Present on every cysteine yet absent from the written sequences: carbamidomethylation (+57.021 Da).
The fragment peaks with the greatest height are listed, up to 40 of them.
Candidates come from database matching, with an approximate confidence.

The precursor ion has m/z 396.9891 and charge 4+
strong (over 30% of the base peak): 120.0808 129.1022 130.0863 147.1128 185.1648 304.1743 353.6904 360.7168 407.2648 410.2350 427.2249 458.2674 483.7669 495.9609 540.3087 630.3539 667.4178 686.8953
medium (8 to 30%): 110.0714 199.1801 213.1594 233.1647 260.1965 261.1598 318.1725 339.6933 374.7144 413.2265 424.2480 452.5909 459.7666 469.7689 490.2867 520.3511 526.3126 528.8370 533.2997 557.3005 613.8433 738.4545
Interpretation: VIINRNHAFIFLK
Confidence: 99%
Other possibilities: none
Modifications: none; Formula: C76H121N21O16; Bond coverage: 9 of 12; Order taken from the database: N4-H7
Peak annotations:
  110.0714 imm. H
  120.0808 imm. F
  129.1022 y1-H2O
  130.0863 y1-NH3
  147.1128 y1
  185.1648 a2
  213.1594 b2
  233.1647 int(FI-CO)
  260.1965 y2
  261.1598 int(FI)
  407.2648 y3
  424.2480 b7 2+
  458.2674 y11 3+
  459.7666 b8 2+
  495.9609 y12 3+
  520.3511 y4
  533.2997 b9 2+
  630.3539 y10 2+
  667.4178 y5
  686.8953 y11 2+
  738.4545 y6

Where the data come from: Conditions of this sample: run type: standard. Fragmentation = HCD. Material: synthetic peptides.